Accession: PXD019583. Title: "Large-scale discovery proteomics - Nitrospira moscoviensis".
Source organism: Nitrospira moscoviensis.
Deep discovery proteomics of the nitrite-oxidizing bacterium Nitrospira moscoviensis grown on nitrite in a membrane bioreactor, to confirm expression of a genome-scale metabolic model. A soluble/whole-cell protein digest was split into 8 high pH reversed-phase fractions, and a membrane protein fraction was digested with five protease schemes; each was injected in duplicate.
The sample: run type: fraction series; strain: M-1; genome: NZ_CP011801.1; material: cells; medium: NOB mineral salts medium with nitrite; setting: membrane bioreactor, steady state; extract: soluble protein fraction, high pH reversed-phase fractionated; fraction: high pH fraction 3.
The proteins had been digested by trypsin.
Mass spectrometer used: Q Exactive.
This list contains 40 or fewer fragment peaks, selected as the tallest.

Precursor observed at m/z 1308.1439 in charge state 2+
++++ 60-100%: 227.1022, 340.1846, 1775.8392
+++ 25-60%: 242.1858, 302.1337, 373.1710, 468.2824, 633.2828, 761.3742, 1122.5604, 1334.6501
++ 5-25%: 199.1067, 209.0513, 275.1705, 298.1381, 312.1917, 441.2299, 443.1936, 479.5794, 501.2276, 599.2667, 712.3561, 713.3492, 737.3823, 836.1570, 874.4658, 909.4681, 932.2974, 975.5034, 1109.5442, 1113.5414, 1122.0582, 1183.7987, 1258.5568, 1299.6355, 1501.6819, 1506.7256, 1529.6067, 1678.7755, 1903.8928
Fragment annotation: y_2+ 275.1705, y_5+ 633.2828, y_6+ 761.3742, y_7+ 874.4658, y_8+ 975.5034, y_9+ 1122.5604, y_11+ 1334.6501, y_13+ 1506.7256, y_15+ 1678.7755, y_16+ 1775.8392, y_20++ 1122.0582, b_3+ 302.1337, b_4+ 373.1710, b_6+ 599.2667, b_7+ 712.3561, b_11+ 1109.5442, b_21++ 1113.5414, y_4-NH3+ 501.2276, p-NH3++ 1299.6355, internal PE-CO 199.1067, internal PE 227.1022, internal IK 242.1858, internal APE 298.1381, internal PEI 340.1846, internal PEIK 468.2824
Top hit: SDVAPEIKPGDTAPDFTLKDQDQK
Reliability: 99%
Lower-ranked matches: nothing close
Modified residues: none
Formula: C113H179N29O42
Calculated monoisotopic mass: 2614.2762 Da
Intensity explained: 78%
Bonds covered: 15 of 23
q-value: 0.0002
Source protein: Peroxiredoxin (bcp2, A0A0K2GIB3)
Residues: 2-25
Species: Nitrospira moscoviensis